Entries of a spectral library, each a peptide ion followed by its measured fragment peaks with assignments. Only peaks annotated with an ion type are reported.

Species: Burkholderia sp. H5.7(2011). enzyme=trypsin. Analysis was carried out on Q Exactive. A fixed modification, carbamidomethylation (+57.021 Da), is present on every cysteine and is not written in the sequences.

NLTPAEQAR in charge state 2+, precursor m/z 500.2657
    (70.066 6) (imm(P))
    (74.061 27) (imm(T))
    (84.045 3) (imm(E-H2O))
    (86.097 13) (imm(L/I))
    (87.056 2) (a1)
    (102.056 3) (imm(E))
    (141.103 3) (int. PA-CO)
    (169.098 2) (int. PA)
    (175.120 6) (y1)
    (200.140 39) (a2)
    (211.108 10) (b2-NH3)
    (215.140 3) (int. LT)
    (228.134 34) (b2)
    (270.146 4) (int. TPA)
    (311.172 2) (b3-H2O)
    (312.155 4) (b3-NH3)
    (329.182 12) (b3)
    (336.178 22) (y6^2)
    (374.214 6) (y3)
    (377.697 4) (y7-H2O^2)
    (386.702 5) (y7^2)
    (491.260 2) (prec-H2O^2)
    (503.256 5) (y4)
    (574.294 10) (y5)
    (654.324 4) (y6-NH3)
    (671.348 100) (y6)
    (772.395 32) (y7)
Conf.: very strong

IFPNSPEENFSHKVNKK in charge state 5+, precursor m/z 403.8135
    (147.113 86) (y1)
    (233.165 100) (a2)
    (243.149 19) (b2-H2O)
    (261.160 54) (b2)
    (275.209 17) (y2)
    (281.126 26) (int. PNS-H2O)
    (299.135 57) (int. PNS)
    (356.145 15) (int. PEE)
    (359.173 7) (int. FPN)
    (377.241 50) (y6^2)
    (389.252 25) (y3)
    (420.756 60) (y7^2)
    (452.263 7) (int. SHKV)
    (470.193 19) (int. PEEN)
    (470.312 12) (y4-H2O)
    (472.257 16) (b4)
    (485.291 13) (y8-H2O^2)
    (486.259 42) (y12^3)
    (488.320 40) (y4)
    (494.291 36) (y8^2)
    (542.801 28) (y9-NH3^2)
    (551.314 36) (y9^2)
    (606.828 20) (y10-H2O^2)
    (615.832 32) (y10^2)
    (671.350 26) (y11-H2O^2)
    (671.851 32) (y11-H2O^2 M+1)
    (680.355 34) (y11^2)
    (753.473 19) (y6)
    (840.507 17) (y7)
Conf.: very strong

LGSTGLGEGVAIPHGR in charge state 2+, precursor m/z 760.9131
    (175.119 6) (y1)
    (232.141 5) (y2)
    (398.204 6) (b5-H2O)
    (466.252 100) (y4)
    (579.337 13) (y5)
    (650.369 29) (y6)
    (751.894 8) (prec-H2O^2)
    (806.460 34) (y8)
    (935.497 6) (y9)
    (992.529 55) (y10)
    (1105.603 8) (y11)
    (1162.621 15) (y12)
Conf.: very strong